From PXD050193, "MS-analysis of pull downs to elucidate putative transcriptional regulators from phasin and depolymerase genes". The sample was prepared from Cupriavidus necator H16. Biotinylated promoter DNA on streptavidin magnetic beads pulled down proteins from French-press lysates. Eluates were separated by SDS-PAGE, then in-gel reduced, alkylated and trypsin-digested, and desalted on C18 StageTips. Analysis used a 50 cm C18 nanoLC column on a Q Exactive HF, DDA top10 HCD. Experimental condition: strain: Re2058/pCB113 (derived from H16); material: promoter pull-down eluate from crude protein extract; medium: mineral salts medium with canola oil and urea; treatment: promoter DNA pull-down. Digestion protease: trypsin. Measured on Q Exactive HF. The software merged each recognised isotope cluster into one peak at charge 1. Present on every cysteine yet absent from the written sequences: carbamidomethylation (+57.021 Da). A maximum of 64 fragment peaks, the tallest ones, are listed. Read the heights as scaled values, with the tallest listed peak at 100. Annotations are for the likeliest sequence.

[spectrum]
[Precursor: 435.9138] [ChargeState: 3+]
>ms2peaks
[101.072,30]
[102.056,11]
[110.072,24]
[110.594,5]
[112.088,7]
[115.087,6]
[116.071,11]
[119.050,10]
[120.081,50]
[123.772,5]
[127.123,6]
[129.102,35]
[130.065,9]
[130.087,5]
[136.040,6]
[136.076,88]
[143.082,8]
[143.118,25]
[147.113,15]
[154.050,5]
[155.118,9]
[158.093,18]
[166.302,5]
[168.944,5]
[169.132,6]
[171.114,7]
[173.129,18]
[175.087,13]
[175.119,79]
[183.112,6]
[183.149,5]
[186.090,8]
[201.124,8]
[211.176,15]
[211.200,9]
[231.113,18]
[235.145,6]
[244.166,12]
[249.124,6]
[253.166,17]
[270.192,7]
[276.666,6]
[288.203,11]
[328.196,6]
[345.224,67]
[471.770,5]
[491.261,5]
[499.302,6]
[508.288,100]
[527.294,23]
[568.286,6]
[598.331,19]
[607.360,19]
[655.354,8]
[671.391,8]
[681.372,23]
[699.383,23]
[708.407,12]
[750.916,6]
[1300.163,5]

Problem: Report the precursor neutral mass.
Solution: 1304.720 Da; that is (m/z − 1.00728) times 3.

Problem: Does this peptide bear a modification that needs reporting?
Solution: No modifications to list.

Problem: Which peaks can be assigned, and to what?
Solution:
101.072	imm Q
102.056	imm E
112.088	imm R-NH3
136.076	imm Y
143.118	int(GI-CO)
158.093	y1-NH3
171.114	int(GI)
173.129	int(TV-CO)
175.119	y1
183.112	int(TV-H2O)
201.124	int(TV)
253.166	b2-NH3
270.192	b2
288.203	y2
328.196	y3-NH3
345.224	y3
491.261	y4-NH3
499.302	a4
508.288	y4
527.294	b4
598.331	b5
607.360	y5
681.372	b6-H2O
699.383	b6
708.407	y6

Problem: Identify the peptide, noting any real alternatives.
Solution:
- IRQEATVYGIR (0.99)

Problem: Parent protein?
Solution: Stress-induced protein (H16_A0952, Q0KD24), residues 225 to 235.